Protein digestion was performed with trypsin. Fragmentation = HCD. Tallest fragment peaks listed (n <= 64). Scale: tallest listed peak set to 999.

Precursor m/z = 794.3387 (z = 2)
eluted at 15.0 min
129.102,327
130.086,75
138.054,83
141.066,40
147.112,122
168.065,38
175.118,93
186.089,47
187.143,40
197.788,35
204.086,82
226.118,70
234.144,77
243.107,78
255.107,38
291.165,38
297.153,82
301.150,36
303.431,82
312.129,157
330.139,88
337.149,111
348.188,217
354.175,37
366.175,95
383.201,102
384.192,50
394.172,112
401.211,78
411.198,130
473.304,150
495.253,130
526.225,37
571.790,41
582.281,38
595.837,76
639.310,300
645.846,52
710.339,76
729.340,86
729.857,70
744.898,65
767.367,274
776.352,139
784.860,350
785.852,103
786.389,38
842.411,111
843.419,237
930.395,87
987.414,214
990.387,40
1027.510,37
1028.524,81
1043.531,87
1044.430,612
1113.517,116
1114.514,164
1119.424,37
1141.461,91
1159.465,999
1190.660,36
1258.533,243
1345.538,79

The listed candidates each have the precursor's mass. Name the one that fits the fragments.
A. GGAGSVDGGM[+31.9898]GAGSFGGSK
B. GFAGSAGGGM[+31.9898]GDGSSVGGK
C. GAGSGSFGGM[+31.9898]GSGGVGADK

Option A. Count the b and y ions that match: 18 for A, 1 for B and 4 for C.

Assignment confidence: 90%
Ion assignments:
- y(13), 1159.465
- y(12), 1044.430
- y(1)-H2O, 129.102
- y(7), 639.310
- y(9), 767.367
- y(14), 1258.533
- y(4), 348.188
- y(11), 987.414
- b(5)-H2O, 312.129
- b(6)-H2O, 411.198
- y(5), 495.253
- y(1), 147.112
- y(13)-H2O, 1141.461
- b(5), 330.139
- y(10), 930.395
- b(4), 243.107
- y(2), 234.144
- y(8), 710.339
- y(1)-NH3, 130.086
- y(9) 2+, 384.192
- b(3), 186.089
- y(6), 582.281
- y(3), 291.165
- b(7)-H2O, 526.225